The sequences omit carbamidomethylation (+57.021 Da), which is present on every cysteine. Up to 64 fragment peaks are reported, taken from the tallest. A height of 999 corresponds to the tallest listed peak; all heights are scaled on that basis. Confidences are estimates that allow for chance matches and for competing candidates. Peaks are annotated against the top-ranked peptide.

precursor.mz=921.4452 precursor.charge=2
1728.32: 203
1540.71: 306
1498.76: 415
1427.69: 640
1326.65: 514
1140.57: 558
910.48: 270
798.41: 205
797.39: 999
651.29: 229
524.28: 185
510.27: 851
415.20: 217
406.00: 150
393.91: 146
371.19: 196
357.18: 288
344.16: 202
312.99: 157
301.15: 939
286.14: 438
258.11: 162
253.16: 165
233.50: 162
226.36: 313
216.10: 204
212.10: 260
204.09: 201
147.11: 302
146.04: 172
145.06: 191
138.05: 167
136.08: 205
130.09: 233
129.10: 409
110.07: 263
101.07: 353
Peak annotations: y1 = 147.11, y4 = 510.27, y6 = 797.39, y7 = 910.48, y9 = 1140.57, y10 = 1326.65, y11 = 1427.69, y12 = 1498.76, b2 = 145.06, b3 = 216.10, b4 = 344.16, b5 = 415.20, y1-H2O = 129.10, y1-NH3 = 130.09, internal-QAT = 301.15, internal-PW[Trp->Kynurenin]PHE = 651.29, imm(Q) = 101.07, imm(H) = 110.07
Peptide call: SGAQATWTELPW[Trp->Kynurenin]PHEK
Confidence: fairly confident
Modified residues: oxidation to kynurenine on W12; Elemental formula: C83H120N22O26; Monoisotopic mass: 1840.8744 Da; Precursor mass error: +0.8 ppm; Share of listed intensity explained: 66%; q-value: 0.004; Source protein: Hemopexin (HPX, P02790); Measured neutral mass: 1840.876 Da

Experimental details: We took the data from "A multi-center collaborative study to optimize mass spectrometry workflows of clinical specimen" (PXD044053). Sample: Homo sapiens. Proteins were digested with trypsin. Dissociation method: HCD.